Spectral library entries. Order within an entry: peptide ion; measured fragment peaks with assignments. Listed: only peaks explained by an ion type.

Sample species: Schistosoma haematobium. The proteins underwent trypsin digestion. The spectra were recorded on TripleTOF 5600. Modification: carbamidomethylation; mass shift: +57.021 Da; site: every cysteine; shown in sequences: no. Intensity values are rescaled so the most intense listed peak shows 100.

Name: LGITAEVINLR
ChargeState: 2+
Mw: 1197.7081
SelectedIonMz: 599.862
| peak_mz | int | ion |
| ----- | ----- | ----- |
| 86.095 | 41.5 | imm. L/I |
| 143.116 | 13.8 | a2 |
| 173.094 | 12.3 | int. TA |
| 175.119 | 20.0 | y1 |
| 197.129 | 9.3 | int. IT-H2O |
| 215.139 | 12.4 | int. IT |
| 228.134 | 11.6 | int. IN |
| 288.204 | 7.7 | y2 |
| 300.157 | 7.7 | int. AEV |
| 302.138 | 16.9 | int. TAE |
| 343.199 | 14.3 | int. GITA |
| 367.238 | 20.0 | b4-H2O |
| 385.223 | 9.3 | y3-NH3 |
| 385.239 | 10.8 | b4 |
| 401.206 | 7.7 | int. TAEV |
| 402.249 | 15.4 | y3 |
| 515.329 | 48.1 | y4 |
| 614.407 | 43.5 | y5 |
| 743.446 | 64.6 | y6 |
| 814.476 | 100.0 | y7 |
| 915.533 | 95.4 | y8 |
| 1028.598 | 7.7 | y9 |
| 1085.651 | 12.7 | y10 |
Match confidence: 99%

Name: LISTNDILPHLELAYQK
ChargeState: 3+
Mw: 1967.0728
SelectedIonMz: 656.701
| peak_mz | int | ion |
| ----- | ----- | ----- |
| 129.102 | 3.3 | y1-H2O |
| 136.075 | 6.8 | imm. Y |
| 147.112 | 3.2 | y1 |
| 199.180 | 38.5 | a2 |
| 227.175 | 19.1 | b2 |
| 230.077 | 5.5 | int. ND |
| 235.118 | 12.7 | int. PH |
| 257.160 | 3.5 | y2-H2O |
| 258.146 | 6.0 | y2-NH3 |
| 275.172 | 3.5 | y2 |
| 314.209 | 3.4 | b3 |
| 331.126 | 6.6 | int. TND |
| 343.163 | 7.6 | int. NDI |
| 348.203 | 4.5 | int. LPH |
| 418.159 | 21.3 | int. STND |
| 438.236 | 7.2 | y3 |
| 477.246 | 8.8 | int. PHLE |
| 509.272 | 5.6 | y4 |
| 590.333 | 9.7 | int. PHLEL |
| 606.346 | 4.7 | y10^2 |
| 616.332 | 3.5 | a6 |
| 622.356 | 6.2 | y5 |
| 644.328 | 8.1 | b6 |
| 661.369 | 12.2 | int. PHLELA |
| 751.400 | 6.7 | y6 |
| 864.485 | 11.8 | y7 |
| 1001.543 | 12.2 | y8 |
| 1098.598 | 91.3 | y9 |
| 1211.690 | 13.1 | y10 |
| 1324.769 | 5.4 | y11 |
| 1439.802 | 4.4 | y12 |
| 1553.844 | 10.0 | y13 |
| 1654.886 | 9.2 | y14 |
| 1723.911 | 6.2 | y15-H2O |
| 1741.922 | 100.0 | y15 |
| 1855.001 | 6.7 | y16 |
Match confidence: 99%

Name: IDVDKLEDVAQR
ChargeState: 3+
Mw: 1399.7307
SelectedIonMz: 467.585
| peak_mz | int | ion |
| ----- | ----- | ----- |
| 175.120 | 5.1 | y1 |
| 187.107 | 6.5 | int. DV-CO |
| 201.122 | 7.1 | a2 |
| 215.102 | 2.5 | int. DV |
| 229.117 | 16.7 | b2 |
| 244.129 | 9.2 | int. DK |
| 303.179 | 3.2 | y2 |
| 374.216 | 20.1 | y3 |
| 461.912 | 2.7 | p-NH3^3 |
| 473.285 | 18.8 | y4 |
| 479.777 | 7.0 | y8^2 |
| 571.310 | 6.6 | b5 |
| 588.313 | 20.0 | y5 |
| 717.345 | 26.5 | y6 |
| 830.434 | 36.0 | y7 |
| 928.463 | 8.8 | b8 |
| 1027.532 | 3.9 | b9 |
| 1055.533 | 4.9 | y9-H2O |
| 1073.559 | 16.7 | y9 |
| 1154.606 | 3.5 | y10-H2O |
| 1172.631 | 58.5 | y10 |
| 1269.642 | 4.8 | y11-H2O |
| 1287.655 | 100.0 | y11 |
| 1400.744 | 94.5 | p |
Match confidence: 99%

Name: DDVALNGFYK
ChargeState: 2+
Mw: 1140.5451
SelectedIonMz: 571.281
| peak_mz | int | ion |
| ----- | ----- | ----- |
| 120.080 | 7.7 | imm. F |
| 129.102 | 7.5 | y1-H2O |
| 136.074 | 7.4 | imm. Y |
| 147.111 | 4.3 | y1 |
| 203.063 | 5.9 | a2 |
| 228.135 | 2.9 | int. LN |
| 231.059 | 24.0 | b2 |
| 285.155 | 3.3 | int. LNG |
| 302.139 | 6.3 | a3 |
| 310.177 | 11.5 | y2 |
| 312.117 | 5.1 | b3-H2O |
| 319.139 | 8.8 | int. NGF |
| 330.131 | 32.9 | b3 |
| 401.170 | 12.6 | b4 |
| 514.267 | 18.5 | y4 |
| 611.286 | 3.6 | y5-NH3 |
| 628.314 | 27.2 | y5 |
| 724.371 | 3.1 | y6-NH3 |
| 741.400 | 36.1 | y6 |
| 812.437 | 100.0 | y7 |
| 911.499 | 21.9 | y8 |
Match confidence: 99%

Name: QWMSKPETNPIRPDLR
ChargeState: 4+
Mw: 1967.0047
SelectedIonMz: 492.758
| peak_mz | int | ion |
| ----- | ----- | ----- |
| 104.052 | 9.0 | imm. M |
| 175.119 | 6.5 | y1 |
| 216.134 | 12.5 | int. SK |
| 271.176 | 4.8 | y2-NH3 |
| 287.148 | 9.3 | a2 |
| 288.201 | 94.4 | y2 |
| 297.135 | 20.5 | b2-H2O |
| 298.117 | 15.9 | b2-NH3 |
| 428.183 | 4.1 | b3-H2O |
| 500.289 | 6.8 | y4 |
| 515.204 | 6.4 | b4-H2O |
| 541.307 | 10.5 | y9^2 |
| 639.360 | 3.8 | y5-NH3 |
| 643.304 | 4.2 | b5-H2O |
| 849.484 | 3.6 | y7-NH3 |
| 866.526 | 15.2 | y7 |
| 980.571 | 5.1 | y8 |
| 1210.663 | 13.3 | y10 |
| 1307.712 | 100.0 | y11 |
| 1435.799 | 8.6 | y12 |
| 1504.813 | 3.9 | y13-H2O |
| 1522.841 | 33.0 | y13 |
| 1653.878 | 52.3 | y14 |
| 1662.815 | 17.3 | b14-H2O |
| 1968.017 | 68.8 | p |
Match confidence: 99%